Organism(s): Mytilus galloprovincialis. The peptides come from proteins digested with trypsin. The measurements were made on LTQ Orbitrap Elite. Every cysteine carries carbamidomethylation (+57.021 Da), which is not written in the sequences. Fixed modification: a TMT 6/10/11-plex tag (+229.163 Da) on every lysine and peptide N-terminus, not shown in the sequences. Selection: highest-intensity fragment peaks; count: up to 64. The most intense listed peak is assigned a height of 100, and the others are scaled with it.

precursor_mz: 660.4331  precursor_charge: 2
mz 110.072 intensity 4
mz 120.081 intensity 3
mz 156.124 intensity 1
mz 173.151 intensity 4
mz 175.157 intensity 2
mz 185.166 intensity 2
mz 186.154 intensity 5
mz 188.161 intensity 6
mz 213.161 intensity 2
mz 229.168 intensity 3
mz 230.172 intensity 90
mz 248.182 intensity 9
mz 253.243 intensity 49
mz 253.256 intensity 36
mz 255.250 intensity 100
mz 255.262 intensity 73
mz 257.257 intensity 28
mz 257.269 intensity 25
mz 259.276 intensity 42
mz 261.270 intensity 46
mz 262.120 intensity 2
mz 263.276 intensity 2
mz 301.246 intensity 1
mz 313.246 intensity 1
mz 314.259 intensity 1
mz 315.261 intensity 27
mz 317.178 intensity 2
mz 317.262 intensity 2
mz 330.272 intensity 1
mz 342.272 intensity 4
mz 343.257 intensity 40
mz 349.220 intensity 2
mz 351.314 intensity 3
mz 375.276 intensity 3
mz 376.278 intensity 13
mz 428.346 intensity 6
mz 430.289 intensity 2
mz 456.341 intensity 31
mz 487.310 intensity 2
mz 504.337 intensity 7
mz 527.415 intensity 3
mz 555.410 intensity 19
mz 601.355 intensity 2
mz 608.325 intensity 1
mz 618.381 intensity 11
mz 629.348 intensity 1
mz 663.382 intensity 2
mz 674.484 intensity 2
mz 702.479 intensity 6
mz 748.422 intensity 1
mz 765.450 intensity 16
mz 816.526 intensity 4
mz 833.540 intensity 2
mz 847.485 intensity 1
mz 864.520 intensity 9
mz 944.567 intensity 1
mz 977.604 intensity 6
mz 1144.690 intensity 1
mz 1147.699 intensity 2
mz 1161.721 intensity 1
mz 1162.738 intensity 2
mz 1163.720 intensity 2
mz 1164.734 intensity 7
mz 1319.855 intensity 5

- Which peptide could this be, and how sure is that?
  IIVFNQK (prob. 99%)

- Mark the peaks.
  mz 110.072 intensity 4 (none)
mz 120.081 intensity 3 (immonium F)
mz 156.124 intensity 1 (none)
mz 173.151 intensity 4 (none)
mz 175.157 intensity 2 (none)
mz 185.166 intensity 2 (none)
mz 186.154 intensity 5 (none)
mz 188.161 intensity 6 (none)
mz 213.161 intensity 2 (none)
mz 229.168 intensity 3 (none)
mz 230.172 intensity 90 (intact tag)
mz 248.182 intensity 9 (none)
mz 253.243 intensity 49 (none)
mz 253.256 intensity 36 (none)
mz 255.250 intensity 100 (none)
mz 255.262 intensity 73 (none)
mz 257.257 intensity 28 (none)
mz 257.269 intensity 25 (none)
mz 259.276 intensity 42 (none)
mz 261.270 intensity 46 (none)
mz 262.120 intensity 2 (none)
mz 263.276 intensity 2 (none)
mz 301.246 intensity 1 (none)
mz 313.246 intensity 1 (none)
mz 314.259 intensity 1 (none)
mz 315.261 intensity 27 (a(1))
mz 317.178 intensity 2 (none)
mz 317.262 intensity 2 (none)
mz 330.272 intensity 1 (none)
mz 342.272 intensity 4 (none)
mz 343.257 intensity 40 (b(1))
mz 349.220 intensity 2 (none)
mz 351.314 intensity 3 (none)
mz 375.276 intensity 3 (none)
mz 376.278 intensity 13 (y(1))
mz 428.346 intensity 6 (a(2))
mz 430.289 intensity 2 (none)
mz 456.341 intensity 31 (b(2))
mz 487.310 intensity 2 (y(2)-NH3)
mz 504.337 intensity 7 (y(2))
mz 527.415 intensity 3 (a(3))
mz 555.410 intensity 19 (b(3))
mz 601.355 intensity 2 (y(3)-NH3)
mz 608.325 intensity 1 (none)
mz 618.381 intensity 11 (y(3))
mz 629.348 intensity 1 (none)
mz 663.382 intensity 2 (none)
mz 674.484 intensity 2 (a(4))
mz 702.479 intensity 6 (b(4))
mz 748.422 intensity 1 (y(4)-NH3)
mz 765.450 intensity 16 (y(4))
mz 816.526 intensity 4 (b(5))
mz 833.540 intensity 2 (none)
mz 847.485 intensity 1 (y(5)-NH3)
mz 864.520 intensity 9 (y(5))
mz 944.567 intensity 1 (none)
mz 977.604 intensity 6 (y(6))
mz 1144.690 intensity 1 (none)
mz 1147.699 intensity 2 (none)
mz 1161.721 intensity 1 (none)
mz 1162.738 intensity 2 (none)
mz 1163.720 intensity 2 (none)
mz 1164.734 intensity 7 (none)
mz 1319.855 intensity 5 (prec)

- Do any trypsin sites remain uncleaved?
  Missed sites: 0.